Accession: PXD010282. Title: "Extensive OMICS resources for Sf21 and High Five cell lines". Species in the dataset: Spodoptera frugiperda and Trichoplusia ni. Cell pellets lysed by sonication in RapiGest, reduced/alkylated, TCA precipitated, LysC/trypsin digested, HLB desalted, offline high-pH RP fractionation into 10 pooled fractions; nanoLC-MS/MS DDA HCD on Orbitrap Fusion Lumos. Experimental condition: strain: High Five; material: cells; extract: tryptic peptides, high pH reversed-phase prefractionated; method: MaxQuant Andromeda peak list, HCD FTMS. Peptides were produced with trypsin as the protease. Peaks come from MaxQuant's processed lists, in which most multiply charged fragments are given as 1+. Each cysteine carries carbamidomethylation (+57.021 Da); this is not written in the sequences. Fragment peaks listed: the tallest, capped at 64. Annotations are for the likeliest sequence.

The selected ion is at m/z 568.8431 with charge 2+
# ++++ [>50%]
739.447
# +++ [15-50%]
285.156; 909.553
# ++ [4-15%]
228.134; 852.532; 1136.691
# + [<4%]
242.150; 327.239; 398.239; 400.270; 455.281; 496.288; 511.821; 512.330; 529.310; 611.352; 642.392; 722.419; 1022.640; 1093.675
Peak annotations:
228.134  b2
455.281  y9²⁺
511.821  y10²⁺
611.352  y6
909.553  y9
1022.640  y10
Putative peptide: NIKAVPNVGPK, 90%
Error: +0.3 ppm; Matched intensity: 17%; Backbone bonds with an ion: 3 of 10; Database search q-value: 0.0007; Neutral mass: 1135.672 Da; Residues whose order the peaks leave open: K3-V5, P6-K11